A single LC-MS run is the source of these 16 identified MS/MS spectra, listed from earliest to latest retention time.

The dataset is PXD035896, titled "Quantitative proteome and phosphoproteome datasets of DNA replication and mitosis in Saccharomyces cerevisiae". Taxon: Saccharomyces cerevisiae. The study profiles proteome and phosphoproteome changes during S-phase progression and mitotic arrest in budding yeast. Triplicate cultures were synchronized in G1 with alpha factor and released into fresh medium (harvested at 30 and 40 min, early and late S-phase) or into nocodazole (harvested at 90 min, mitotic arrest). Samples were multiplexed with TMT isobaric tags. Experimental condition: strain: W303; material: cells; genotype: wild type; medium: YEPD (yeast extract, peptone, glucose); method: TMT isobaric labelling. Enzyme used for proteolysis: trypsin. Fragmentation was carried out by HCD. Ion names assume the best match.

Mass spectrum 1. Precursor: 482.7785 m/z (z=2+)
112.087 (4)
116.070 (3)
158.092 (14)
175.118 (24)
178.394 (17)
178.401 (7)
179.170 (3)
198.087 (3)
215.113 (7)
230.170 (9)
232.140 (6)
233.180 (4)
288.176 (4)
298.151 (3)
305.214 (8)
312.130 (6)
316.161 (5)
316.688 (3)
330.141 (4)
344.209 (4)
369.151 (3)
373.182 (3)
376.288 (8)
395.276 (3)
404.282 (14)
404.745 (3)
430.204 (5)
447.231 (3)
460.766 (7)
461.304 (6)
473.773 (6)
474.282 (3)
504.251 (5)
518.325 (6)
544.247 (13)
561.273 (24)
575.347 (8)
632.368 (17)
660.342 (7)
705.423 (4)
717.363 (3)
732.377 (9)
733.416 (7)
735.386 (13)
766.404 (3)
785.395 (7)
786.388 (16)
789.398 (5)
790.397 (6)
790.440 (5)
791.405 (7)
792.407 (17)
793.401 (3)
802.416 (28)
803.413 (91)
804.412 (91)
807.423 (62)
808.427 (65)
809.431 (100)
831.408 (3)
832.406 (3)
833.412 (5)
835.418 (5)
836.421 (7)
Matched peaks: [(112.087, "immonium R-NH3"), (158.092, "y1-NH3+"), (175.118, "y1+"), (215.113, "y2-NH3+"), (232.140, "y2+"), (305.214, "whole tag"), (316.161, "y3-NH3+"), (373.182, "y4-NH3+"), (376.288, "a1+"), (404.282, "b1+"), (430.204, "y5-NH3+"), (447.231, "y5+"), (461.304, "b2+"), (473.773, "precursor-H2O++"), (504.251, "y6+"), (518.325, "b3+"), (544.247, "y7-NH3+"), (561.273, "y7+"), (575.347, "b4+"), (632.368, "b5+"), (705.423, "a6+"), (733.416, "b6+"), (790.440, "b7+")]
Rank 1: (+304.21)-VGGGGTGR
Certainty: very high, 99%
Stretches of unproven order: none

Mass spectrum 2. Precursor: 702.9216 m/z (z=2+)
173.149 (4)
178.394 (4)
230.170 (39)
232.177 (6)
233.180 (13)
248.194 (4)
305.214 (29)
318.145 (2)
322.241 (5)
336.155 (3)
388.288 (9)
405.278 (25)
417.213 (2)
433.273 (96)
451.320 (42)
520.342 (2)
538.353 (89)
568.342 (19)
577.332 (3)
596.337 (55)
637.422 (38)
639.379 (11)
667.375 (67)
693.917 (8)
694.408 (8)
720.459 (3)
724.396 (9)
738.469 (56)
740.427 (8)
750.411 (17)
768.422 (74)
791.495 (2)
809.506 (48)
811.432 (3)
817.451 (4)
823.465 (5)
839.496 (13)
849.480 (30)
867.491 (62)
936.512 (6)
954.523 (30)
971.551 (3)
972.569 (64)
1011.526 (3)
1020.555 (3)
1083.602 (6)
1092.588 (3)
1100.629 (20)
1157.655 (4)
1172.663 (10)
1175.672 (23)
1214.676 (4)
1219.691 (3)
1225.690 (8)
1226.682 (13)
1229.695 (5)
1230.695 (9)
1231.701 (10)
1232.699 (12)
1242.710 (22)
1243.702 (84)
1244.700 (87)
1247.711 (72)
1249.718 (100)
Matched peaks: [(305.214, "whole tag"), (318.145, "int(YAT-H2O)"), (336.155, "int(YAT)"), (405.278, "a1+"), (433.273, "b1+"), (451.320, "y1+"), (520.342, "y2-H2O+"), (538.353, "y2+"), (568.342, "a2+"), (596.337, "b2+"), (637.422, "y3+"), (639.379, "a3+"), (667.375, "b3+"), (693.917, "precursor-H2O++"), (694.408, "precursor-NH3++"), (720.459, "y4-H2O+"), (738.469, "y4+"), (740.427, "a4+"), (750.411, "b4-H2O+"), (768.422, "b4+"), (791.495, "y5-H2O+"), (809.506, "y5+"), (839.496, "a5+"), (849.480, "b5-H2O+"), (867.491, "b5+"), (936.512, "b6-H2O+"), (954.523, "b6+"), (972.569, "y6+")]
Rank 1: (+304.21)-QYATVSK(+304.21)
Certainty: very high, 99%
Stretches of unproven order: none

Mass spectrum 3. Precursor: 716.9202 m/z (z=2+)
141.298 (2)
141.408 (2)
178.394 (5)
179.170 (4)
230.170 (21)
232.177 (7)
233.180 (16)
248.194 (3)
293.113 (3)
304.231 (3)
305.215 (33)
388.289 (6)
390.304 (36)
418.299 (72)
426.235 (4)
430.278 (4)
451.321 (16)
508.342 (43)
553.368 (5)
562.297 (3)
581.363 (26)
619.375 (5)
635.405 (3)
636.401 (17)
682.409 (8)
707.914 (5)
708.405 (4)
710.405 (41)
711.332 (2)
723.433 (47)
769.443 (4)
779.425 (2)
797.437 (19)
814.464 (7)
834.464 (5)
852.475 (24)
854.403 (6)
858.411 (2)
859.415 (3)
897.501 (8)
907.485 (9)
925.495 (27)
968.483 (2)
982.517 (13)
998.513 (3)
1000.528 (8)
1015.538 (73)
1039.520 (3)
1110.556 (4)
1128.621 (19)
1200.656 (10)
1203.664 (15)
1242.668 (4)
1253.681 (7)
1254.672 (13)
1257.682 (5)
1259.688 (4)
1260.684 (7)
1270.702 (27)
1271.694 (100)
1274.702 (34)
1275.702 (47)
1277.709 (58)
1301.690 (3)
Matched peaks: [(293.113, "int(YE)"), (305.215, "whole tag"), (390.304, "a1+"), (418.299, "b1+"), (451.321, "y1+"), (508.342, "y2+"), (553.368, "a2+"), (581.363, "b2+"), (619.375, "y3-NH3+"), (636.401, "y3+"), (682.409, "a3+"), (707.914, "precursor-H2O++"), (708.405, "precursor-NH3++"), (710.405, "b3+"), (723.433, "y4+"), (769.443, "a4+"), (779.425, "b4-H2O+"), (797.437, "b4+"), (834.464, "y5-H2O+"), (852.475, "y5+"), (897.501, "a5+"), (907.485, "b5-H2O+"), (925.495, "b5+"), (982.517, "b6+"), (998.513, "y6-NH3+"), (1015.538, "y6+")]
Rank 1: (+304.21)-IYESQGK(+304.21)
Certainty: very high, 99%
Stretches of unproven order: none

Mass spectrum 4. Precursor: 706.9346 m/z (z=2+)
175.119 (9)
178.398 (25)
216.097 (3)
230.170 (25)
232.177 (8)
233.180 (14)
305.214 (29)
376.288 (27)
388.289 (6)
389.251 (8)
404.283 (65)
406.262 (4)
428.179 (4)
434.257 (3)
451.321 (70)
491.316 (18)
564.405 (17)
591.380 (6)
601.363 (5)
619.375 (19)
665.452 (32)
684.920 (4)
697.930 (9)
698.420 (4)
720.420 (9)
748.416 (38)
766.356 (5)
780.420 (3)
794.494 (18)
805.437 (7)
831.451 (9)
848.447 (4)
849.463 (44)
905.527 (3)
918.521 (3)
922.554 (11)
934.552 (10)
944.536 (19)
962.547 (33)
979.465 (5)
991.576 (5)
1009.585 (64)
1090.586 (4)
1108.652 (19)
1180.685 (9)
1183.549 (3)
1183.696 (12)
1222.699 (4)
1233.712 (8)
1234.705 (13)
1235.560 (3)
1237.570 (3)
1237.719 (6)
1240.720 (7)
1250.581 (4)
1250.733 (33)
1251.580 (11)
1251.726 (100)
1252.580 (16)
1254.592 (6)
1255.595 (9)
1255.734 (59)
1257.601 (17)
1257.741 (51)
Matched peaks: [(216.097, "int(SQ)"), (305.214, "whole tag"), (376.288, "a1+"), (404.283, "b1+"), (451.321, "y1+"), (491.316, "b2+"), (564.405, "y2+"), (591.380, "a3+"), (601.363, "b3-H2O+"), (619.375, "b3+"), (665.452, "y3+"), (697.930, "precursor-H2O++"), (698.420, "precursor-NH3++"), (720.420, "a4+"), (748.416, "b4+"), (794.494, "y4+"), (831.451, "b5-H2O+"), (849.463, "b5+"), (905.527, "y5-NH3+"), (922.554, "y5+"), (934.552, "a6+"), (944.536, "b6-H2O+"), (962.547, "b6+"), (991.576, "y6-H2O+"), (1009.585, "y6+")]
Rank 1: (+304.21)-VSQETIK(+304.21)
Certainty: very high, 99%
Stretches of unproven order: none

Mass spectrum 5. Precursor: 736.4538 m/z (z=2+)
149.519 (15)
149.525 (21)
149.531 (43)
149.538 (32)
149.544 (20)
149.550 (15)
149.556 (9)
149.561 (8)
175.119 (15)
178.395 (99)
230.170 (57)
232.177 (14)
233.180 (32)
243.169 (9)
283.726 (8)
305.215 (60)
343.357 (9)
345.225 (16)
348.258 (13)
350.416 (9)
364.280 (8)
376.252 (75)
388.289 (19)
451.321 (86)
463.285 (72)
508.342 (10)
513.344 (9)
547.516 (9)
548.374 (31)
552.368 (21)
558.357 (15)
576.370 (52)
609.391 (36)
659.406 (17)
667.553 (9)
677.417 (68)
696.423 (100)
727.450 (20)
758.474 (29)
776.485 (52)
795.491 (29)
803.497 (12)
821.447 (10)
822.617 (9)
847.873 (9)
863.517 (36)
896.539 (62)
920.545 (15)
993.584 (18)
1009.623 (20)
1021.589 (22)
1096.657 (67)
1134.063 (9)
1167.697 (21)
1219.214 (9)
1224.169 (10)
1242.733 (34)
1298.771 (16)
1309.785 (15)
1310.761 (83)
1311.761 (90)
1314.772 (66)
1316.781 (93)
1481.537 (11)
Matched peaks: [(305.215, "whole tag"), (348.258, "a1+"), (376.252, "b1+"), (451.321, "y1+"), (463.285, "b2+"), (548.374, "a3+"), (552.368, "y2+"), (558.357, "b3-H2O+"), (576.370, "b3+"), (609.391, "y3+"), (659.406, "b4-H2O+"), (677.417, "b4+"), (696.423, "y4+"), (727.450, "precursor-H2O++"), (758.474, "b5-H2O+"), (776.485, "b5+"), (795.491, "y5+"), (863.517, "b6+"), (896.539, "y6+"), (920.545, "b7+"), (1009.623, "y7+"), (1021.589, "b8+"), (1096.657, "y8+")]
Rank 1: (+304.21)-ASITVSGTK(+304.21)
Certainty: very high, 99%
Stretches of unproven order: none

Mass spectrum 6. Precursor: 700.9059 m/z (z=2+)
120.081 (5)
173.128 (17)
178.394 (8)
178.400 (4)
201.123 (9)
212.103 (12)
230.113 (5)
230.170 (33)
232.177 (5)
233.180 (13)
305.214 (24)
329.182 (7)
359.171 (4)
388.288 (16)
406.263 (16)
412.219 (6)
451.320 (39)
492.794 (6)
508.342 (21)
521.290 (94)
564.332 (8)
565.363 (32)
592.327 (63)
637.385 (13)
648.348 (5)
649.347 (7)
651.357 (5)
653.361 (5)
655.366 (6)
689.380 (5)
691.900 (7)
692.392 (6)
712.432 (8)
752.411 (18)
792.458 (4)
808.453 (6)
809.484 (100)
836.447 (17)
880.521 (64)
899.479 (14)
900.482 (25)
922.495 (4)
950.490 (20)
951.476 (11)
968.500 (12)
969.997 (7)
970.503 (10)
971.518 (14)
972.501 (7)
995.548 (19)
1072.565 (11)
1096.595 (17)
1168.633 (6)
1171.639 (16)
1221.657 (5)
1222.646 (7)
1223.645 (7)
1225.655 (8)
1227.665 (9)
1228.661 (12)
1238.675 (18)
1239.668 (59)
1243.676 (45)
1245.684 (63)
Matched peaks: [(120.081, "immonium F"), (305.214, "whole tag"), (359.171, "int(PFN)"), (406.263, "b1+"), (451.320, "y1+"), (521.290, "b2+"), (564.332, "a3+"), (565.363, "y2+"), (592.327, "b3+"), (689.380, "b4+"), (691.900, "precursor-H2O++"), (692.392, "precursor-NH3++"), (712.432, "y3+"), (792.458, "y4-NH3+"), (808.453, "a5+"), (809.484, "y4+"), (836.447, "b5+"), (880.521, "y5+"), (922.495, "a6+"), (950.490, "b6+"), (995.548, "y6+")]
Rank 1: (+304.21)-TDAPFNK(+304.21)
Certainty: very high, 99%
Stretches of unproven order: none

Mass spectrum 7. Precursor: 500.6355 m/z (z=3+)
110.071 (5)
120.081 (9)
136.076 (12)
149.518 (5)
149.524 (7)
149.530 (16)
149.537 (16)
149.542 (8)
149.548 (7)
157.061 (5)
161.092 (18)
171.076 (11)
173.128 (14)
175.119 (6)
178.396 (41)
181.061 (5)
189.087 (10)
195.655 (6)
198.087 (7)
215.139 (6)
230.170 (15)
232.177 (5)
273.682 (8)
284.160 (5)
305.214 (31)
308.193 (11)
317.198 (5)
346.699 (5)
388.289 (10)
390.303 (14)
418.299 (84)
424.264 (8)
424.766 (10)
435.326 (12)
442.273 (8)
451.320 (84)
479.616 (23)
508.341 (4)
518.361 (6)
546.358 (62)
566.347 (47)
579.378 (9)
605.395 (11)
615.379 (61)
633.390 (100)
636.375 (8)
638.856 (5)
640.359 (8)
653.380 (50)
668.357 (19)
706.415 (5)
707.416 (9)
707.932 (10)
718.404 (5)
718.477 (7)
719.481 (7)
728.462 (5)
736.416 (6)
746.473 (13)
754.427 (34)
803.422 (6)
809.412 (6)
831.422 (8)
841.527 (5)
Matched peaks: [(161.092, "int(TS-CO)"), (171.076, "int(TS-H2O)"), (189.087, "int(TS)"), (215.139, "int(IT)"), (305.214, "whole tag"), (390.303, "a1+"), (418.299, "b1+"), (451.320, "y1+"), (518.361, "a2+"), (546.358, "b2+"), (566.347, "y2+"), (605.395, "a3+"), (615.379, "b3-H2O+"), (633.390, "b3+"), (653.380, "y3+"), (718.477, "a4+"), (728.462, "b4-H2O+"), (736.416, "y4-H2O+"), (746.473, "b4+"), (754.427, "y4+")]
Rank 1: (+304.21)-LQSITSDK(+304.21)
Certainty: very high, 99%
Stretches of unproven order: none

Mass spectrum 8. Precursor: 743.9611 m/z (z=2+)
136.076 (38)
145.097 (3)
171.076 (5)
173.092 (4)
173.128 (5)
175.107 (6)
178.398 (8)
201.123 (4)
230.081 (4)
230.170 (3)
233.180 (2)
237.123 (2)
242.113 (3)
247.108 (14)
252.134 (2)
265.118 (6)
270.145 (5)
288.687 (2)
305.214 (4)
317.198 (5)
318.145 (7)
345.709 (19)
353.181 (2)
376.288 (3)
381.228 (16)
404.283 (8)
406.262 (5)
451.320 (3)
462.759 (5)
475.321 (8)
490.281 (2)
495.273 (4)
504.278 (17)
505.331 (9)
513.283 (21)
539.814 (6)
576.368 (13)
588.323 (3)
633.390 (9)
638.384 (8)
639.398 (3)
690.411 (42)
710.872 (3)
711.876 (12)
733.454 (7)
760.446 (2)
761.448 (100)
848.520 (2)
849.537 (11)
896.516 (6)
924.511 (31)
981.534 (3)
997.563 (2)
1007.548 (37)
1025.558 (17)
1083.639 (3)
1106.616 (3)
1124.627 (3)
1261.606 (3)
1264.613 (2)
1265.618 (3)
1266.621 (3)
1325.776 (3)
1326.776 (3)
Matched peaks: [(136.076, "immonium Y"), (305.214, "whole tag"), (376.288, "a1+"), (404.283, "b1+"), (451.320, "y1+"), (475.321, "b2+"), (638.384, "b3+"), (639.398, "y3+"), (848.520, "b5+"), (849.537, "y5+"), (1083.639, "y7+")]
Rank 1: (+304.21)-VAYPITSK(+304.21)
Certainty: high, 90%
Stretches of unproven order: P4-I5, T6-S7

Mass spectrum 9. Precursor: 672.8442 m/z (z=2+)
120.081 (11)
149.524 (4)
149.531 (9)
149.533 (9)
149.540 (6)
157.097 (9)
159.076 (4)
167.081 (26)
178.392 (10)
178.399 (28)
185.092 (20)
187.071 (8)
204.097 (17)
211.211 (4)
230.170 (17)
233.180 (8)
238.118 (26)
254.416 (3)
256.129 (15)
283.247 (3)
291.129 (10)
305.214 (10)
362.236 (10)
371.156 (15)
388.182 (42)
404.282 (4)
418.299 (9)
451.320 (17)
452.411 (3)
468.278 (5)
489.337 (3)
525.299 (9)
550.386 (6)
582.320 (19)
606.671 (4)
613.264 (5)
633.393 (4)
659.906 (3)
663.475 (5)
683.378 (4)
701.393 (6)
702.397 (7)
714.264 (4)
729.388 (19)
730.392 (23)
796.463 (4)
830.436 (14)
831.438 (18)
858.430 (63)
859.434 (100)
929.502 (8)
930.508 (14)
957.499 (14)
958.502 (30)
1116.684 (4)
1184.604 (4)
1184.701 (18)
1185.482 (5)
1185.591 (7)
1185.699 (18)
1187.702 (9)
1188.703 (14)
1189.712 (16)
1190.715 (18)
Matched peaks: [(120.081, "immonium F"), (187.071, "y2-NH3+"), (204.097, "y2+"), (238.118, "int(PSA-H2O)"), (256.129, "int(PSA)"), (291.129, "y3+"), (305.214, "whole tag"), (362.236, "b1+"), (371.156, "y4-NH3+"), (388.182, "y4+"), (525.299, "b2+"), (582.320, "b3+"), (701.393, "a4+"), (729.388, "b4+"), (830.436, "a5+"), (858.430, "b5+"), (929.502, "a6+"), (957.499, "b6+")]
Rank 1: (+304.21)-GYGFEVPSAN
Certainty: very high, 99%
Stretches of unproven order: A9-N10

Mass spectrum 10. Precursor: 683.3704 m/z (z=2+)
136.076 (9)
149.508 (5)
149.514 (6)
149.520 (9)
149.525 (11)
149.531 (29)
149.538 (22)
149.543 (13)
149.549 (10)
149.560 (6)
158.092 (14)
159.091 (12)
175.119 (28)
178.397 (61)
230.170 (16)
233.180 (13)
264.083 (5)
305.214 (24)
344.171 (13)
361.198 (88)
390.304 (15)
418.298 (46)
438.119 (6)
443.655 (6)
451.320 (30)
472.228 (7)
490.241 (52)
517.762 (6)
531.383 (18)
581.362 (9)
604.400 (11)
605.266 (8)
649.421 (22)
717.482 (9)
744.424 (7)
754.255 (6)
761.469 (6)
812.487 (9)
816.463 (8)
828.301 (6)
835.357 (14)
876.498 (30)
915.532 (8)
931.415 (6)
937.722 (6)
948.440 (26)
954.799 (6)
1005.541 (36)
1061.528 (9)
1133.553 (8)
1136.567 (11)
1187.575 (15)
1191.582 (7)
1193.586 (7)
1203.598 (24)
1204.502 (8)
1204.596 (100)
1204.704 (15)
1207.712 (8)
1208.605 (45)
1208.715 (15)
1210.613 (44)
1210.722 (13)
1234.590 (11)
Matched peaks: [(158.092, "y1-NH3+"), (159.091, "immonium W"), (175.119, "y1+"), (305.214, "whole tag"), (344.171, "y2-NH3+"), (361.198, "y2+"), (390.304, "a1+"), (418.298, "b1+"), (472.228, "y3-H2O+"), (490.241, "y3+"), (531.383, "b2+"), (605.266, "y4+"), (761.469, "b4+"), (835.357, "y6+"), (876.498, "b5+"), (931.415, "y7-NH3+"), (948.440, "y7+"), (1005.541, "b6+")]
Rank 1: (+304.21)-ILTEDEWR
Certainty: very high, 99%
Stretches of unproven order: T3-E4

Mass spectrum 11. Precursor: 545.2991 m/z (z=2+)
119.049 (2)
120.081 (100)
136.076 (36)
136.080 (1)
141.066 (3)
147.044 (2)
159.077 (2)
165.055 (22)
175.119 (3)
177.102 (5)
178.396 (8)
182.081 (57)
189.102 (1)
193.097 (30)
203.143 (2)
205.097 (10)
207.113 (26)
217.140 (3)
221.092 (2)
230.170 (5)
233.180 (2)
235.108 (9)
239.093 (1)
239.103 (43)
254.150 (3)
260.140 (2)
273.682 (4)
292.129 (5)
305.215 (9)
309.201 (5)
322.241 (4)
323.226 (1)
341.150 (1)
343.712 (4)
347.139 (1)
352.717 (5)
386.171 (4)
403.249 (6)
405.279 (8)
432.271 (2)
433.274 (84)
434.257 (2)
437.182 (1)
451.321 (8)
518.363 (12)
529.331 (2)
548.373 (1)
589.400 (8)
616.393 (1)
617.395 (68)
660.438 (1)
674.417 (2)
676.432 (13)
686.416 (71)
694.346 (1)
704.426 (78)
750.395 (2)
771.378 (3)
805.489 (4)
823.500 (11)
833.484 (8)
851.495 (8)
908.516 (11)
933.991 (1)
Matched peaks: [(120.081, "immonium F"), (136.076, "immonium Y"), (141.066, "int(AS-H2O)"), (159.077, "int(AS)"), (177.102, "int(FG-CO)"), (182.081, "y1+"), (205.097, "int(FG)"), (207.113, "int(SF-CO)"), (221.092, "y2-H2O+"), (235.108, "int(SF)"), (239.103, "y2+"), (292.129, "int(SFG)"), (305.215, "whole tag"), (386.171, "y3+"), (405.279, "a1+"), (433.274, "b1+"), (518.363, "a2+"), (529.331, "b2-NH3+"), (589.400, "a3+"), (617.395, "b3+"), (676.432, "a4+"), (686.416, "b4-H2O+"), (704.426, "b4+"), (823.500, "a5+"), (833.484, "b5-H2O+"), (851.495, "b5+"), (908.516, "b6+")]
Rank 1: (+304.21)-QLASFGY
Certainty: high, 95%
Stretches of unproven order: L2-A3

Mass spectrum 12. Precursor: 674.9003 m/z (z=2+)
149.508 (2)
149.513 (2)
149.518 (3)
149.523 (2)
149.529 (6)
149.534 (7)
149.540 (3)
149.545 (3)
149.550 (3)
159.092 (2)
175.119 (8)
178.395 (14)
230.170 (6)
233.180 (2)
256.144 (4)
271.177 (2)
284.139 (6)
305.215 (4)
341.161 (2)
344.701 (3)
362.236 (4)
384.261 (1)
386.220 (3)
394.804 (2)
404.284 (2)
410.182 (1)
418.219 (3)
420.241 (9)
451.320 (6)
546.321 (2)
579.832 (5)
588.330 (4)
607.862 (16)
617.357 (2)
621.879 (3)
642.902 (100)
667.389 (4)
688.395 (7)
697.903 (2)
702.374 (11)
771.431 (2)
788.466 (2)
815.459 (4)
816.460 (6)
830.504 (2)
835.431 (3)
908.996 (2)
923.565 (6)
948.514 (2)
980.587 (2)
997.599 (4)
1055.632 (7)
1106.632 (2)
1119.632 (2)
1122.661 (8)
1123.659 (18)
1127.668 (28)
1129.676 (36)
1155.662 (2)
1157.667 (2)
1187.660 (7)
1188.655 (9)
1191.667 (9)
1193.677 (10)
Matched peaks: [(175.119, "y1+"), (271.177, "y2-NH3+"), (305.215, "whole tag"), (362.236, "b1+"), (384.261, "y3-NH3+"), (546.321, "b3+"), (617.357, "b4+"), (642.902, "precursor-CH4SO++"), (688.395, "b5+"), (771.431, "b6-CH4SO+"), (835.431, "b6+"), (923.565, "y9-CH4SO+"), (948.514, "b7+"), (997.599, "b8-CH4SO+")]
Rank 1: (+304.21)-GPSAAM(+15.99)LLLR
Certainty: high, 90%
Stretches of unproven order: P2-S3

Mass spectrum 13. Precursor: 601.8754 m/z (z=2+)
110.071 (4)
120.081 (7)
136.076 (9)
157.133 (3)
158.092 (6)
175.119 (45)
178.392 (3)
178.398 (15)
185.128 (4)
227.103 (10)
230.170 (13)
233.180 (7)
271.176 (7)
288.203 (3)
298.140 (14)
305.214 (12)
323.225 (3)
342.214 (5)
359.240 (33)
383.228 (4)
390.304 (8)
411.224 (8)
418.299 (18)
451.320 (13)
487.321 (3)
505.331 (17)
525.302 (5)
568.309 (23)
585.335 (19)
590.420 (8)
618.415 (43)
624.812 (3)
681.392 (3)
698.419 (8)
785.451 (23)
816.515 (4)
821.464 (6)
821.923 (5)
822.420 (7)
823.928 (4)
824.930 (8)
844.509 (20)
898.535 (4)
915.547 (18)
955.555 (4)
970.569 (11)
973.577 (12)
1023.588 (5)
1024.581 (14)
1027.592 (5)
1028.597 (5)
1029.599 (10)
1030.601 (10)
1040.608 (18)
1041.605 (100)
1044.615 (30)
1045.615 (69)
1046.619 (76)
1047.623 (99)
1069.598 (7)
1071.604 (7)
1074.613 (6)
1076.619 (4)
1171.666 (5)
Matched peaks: [(158.092, "y1-NH3+"), (175.119, "y1+"), (271.176, "y2-NH3+"), (288.203, "y2+"), (298.140, "int(PEA)"), (305.214, "whole tag"), (342.214, "y3-NH3+"), (359.240, "y3+"), (390.304, "a1+"), (411.224, "int(LPEA)"), (418.299, "b1+"), (487.321, "b2-H2O+"), (505.331, "b2+"), (568.309, "y5-NH3+"), (585.335, "y5+"), (590.420, "a3+"), (618.415, "b3+"), (681.392, "y6-NH3+"), (698.419, "y6+"), (785.451, "y7+"), (816.515, "a5+"), (844.509, "b5+"), (915.547, "b6+")]
Rank 1: (+304.21)-ISLPEALR
Certainty: very high, 99%
Stretches of unproven order: P4-E5

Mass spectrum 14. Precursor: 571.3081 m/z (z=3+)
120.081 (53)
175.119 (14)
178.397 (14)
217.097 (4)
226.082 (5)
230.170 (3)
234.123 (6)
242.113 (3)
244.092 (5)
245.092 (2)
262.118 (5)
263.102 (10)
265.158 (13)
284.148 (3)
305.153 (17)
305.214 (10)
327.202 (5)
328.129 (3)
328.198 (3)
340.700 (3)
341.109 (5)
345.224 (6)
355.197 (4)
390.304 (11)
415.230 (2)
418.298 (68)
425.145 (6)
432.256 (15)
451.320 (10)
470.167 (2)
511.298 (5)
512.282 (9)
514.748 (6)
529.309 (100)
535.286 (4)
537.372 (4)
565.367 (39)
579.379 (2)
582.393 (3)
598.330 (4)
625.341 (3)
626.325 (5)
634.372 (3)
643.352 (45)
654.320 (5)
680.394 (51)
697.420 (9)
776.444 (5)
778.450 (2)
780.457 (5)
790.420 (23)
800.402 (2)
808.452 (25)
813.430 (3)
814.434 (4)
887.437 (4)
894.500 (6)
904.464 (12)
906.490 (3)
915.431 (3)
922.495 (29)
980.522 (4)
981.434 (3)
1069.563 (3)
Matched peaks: [(120.081, "immonium F"), (175.119, "y1+"), (234.123, "int(NF-CO)"), (242.113, "int(PSG)"), (244.092, "int(DQ)"), (262.118, "int(NF)"), (263.102, "int(FD)"), (265.158, "y5++"), (305.214, "whole tag"), (328.198, "y3-NH3+"), (345.224, "y3+"), (355.197, "int(PSGI)"), (390.304, "a1+"), (415.230, "y4-NH3+"), (418.298, "b1+"), (432.256, "y4+"), (511.298, "y5-H2O+"), (512.282, "y5-NH3+"), (529.309, "y5+"), (537.372, "a2+"), (565.367, "b2+"), (625.341, "y6-H2O+"), (626.325, "y6-NH3+"), (643.352, "y6+"), (680.394, "b3+"), (780.457, "a4+"), (790.420, "y7+"), (808.452, "b4+"), (887.437, "y8-NH3+"), (894.500, "a5+"), (904.464, "y8+"), (922.495, "b5+"), (1069.563, "b6+")]
Rank 1: (+304.21)-IFDQNFNPSGIR
Certainty: very high, 99%
Stretches of unproven order: G10-I11

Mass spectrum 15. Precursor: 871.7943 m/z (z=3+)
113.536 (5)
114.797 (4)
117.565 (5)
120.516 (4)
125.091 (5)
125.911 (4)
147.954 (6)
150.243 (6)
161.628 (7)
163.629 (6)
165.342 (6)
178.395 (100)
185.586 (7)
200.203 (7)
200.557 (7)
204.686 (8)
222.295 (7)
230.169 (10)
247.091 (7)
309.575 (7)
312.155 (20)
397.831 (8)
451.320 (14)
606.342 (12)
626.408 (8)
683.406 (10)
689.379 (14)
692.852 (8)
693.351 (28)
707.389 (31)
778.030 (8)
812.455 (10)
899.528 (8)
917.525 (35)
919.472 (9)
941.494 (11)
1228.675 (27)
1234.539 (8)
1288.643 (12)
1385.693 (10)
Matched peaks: [(312.155, "int(PVD)"), (451.320, "y1+"), (606.342, "b3+"), (683.406, "y3+"), (689.379, "b4-H2O+"), (693.351, "y9++"), (707.389, "b4+"), (812.455, "y4+"), (917.525, "b6+"), (941.494, "y5+"), (1228.675, "b9+"), (1288.643, "y8+"), (1385.693, "y9+")]
Rank 1: (+304.21)-ETATPLPVDPPSYEETMK(+304.21)
Certainty: very high, 99%
Stretches of unproven order: E1-A3, P5-L6, P7-D9, P11-Y13, T16-M17

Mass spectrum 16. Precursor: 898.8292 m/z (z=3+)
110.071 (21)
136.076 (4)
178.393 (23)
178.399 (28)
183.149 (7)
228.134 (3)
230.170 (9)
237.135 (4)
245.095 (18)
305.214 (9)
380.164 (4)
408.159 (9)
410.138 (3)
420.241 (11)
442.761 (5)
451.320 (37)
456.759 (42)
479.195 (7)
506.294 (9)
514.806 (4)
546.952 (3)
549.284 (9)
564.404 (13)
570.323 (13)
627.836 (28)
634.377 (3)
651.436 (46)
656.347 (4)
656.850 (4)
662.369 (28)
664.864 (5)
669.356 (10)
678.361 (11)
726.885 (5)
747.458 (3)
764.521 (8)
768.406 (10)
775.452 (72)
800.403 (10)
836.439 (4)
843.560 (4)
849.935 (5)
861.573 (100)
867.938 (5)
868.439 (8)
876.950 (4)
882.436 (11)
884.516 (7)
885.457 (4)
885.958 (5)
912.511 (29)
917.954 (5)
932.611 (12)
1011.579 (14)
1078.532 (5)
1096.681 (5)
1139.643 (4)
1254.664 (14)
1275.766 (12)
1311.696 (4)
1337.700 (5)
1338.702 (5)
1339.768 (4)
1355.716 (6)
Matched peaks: [(110.071, "immonium H"), (136.076, "immonium Y"), (228.134, "int(VQ)"), (237.135, "int(HV)"), (245.095, "int(PM(+15.99))"), (305.214, "whole tag"), (408.159, "int(PM(+15.99)Y)"), (420.241, "b1+"), (451.320, "y1+"), (456.759, "b5++"), (479.195, "int(PM(+15.99)YA)"), (506.294, "b6++"), (549.284, "b2+"), (564.404, "y2+"), (570.323, "b7++"), (627.836, "b8++"), (634.377, "a3+"), (651.436, "y3+"), (662.369, "b3+"), (669.356, "b9-H2O++"), (678.361, "b9++"), (726.885, "b10++"), (747.458, "a4+"), (764.521, "y4+"), (775.452, "b4+"), (800.403, "b11++"), (843.560, "y5-H2O+"), (861.573, "y5+"), (884.516, "a5+"), (912.511, "b5+"), (932.611, "y6+"), (1011.579, "b6+"), (1139.643, "b7+"), (1254.664, "b8+"), (1275.766, "y9-CH4SO+"), (1337.700, "b9-H2O+"), (1338.702, "b9-H2O+ 13C"), (1339.768, "y9+"), (1355.716, "b9+")]
Rank 1: (+304.21)-DELLHVQDTPM(+15.99)YAPISLK(+304.21)
Certainty: very high, 99%
Stretches of unproven order: none